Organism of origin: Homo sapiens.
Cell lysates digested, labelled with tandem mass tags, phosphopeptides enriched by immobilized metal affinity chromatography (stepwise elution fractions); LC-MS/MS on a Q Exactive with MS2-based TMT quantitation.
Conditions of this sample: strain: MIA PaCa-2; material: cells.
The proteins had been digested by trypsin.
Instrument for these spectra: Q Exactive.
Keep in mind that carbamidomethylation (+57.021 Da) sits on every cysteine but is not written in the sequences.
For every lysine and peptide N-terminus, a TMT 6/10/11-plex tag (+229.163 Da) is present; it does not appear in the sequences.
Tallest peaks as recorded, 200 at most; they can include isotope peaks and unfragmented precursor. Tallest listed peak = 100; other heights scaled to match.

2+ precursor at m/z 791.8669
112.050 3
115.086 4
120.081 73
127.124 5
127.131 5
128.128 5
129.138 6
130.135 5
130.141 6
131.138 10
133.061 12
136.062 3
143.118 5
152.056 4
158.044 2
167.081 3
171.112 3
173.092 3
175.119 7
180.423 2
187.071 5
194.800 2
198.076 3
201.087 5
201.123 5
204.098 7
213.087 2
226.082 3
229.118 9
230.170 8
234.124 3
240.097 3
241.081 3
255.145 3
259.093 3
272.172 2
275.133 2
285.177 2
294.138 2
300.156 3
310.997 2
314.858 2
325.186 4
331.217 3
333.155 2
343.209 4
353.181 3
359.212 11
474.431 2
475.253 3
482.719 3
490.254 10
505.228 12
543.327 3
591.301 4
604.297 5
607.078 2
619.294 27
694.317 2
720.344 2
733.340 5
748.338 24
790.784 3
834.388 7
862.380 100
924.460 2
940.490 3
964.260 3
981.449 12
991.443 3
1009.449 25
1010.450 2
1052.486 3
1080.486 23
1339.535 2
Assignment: EMEENFAVEAAN (99%)
PTMs: only the fixed ones
Molecular formula: C64[13C]4H104N15[15N]O25S
Calculated monoisotopic mass: 1581.7184 Da
Share of listed intensity explained: 79%
Bonds covered: 10 of 11
Organism: Homo sapiens
Neutral mass: 1581.719 Da
Specificity: one end was not made by the enzyme
Peak annotations: 120.081: Imm-F, 127.124: reporter ion, 127.131: reporter ion, 128.128: reporter ion, 129.138: reporter ion, 130.135: reporter ion, 130.141: reporter ion, 131.138: reporter ion, 133.061: y1, 143.118: internal AV-CO, 171.112: internal AV, 173.092: internal EA-CO, 187.071: y2-NH3, 201.087: internal EA, 201.123: internal VE-CO, 204.098: y2, 229.118: internal VE, 230.170: tag ion, 241.081: internal EE-H2O, 259.093: internal EE, 275.133: y3, 300.156: internal AVE, 331.217: a1, 333.155: internal NFA, 359.212: b1, 490.254: b2, 591.301: a3, 619.294: b3, 720.344: a4, 748.338: b4, 834.388: a5, 862.380: b5, 981.449: a6, 991.443: b6-H2O, 1009.449: b6, 1010.450: b6+i, 1052.486: a7, 1080.486: b7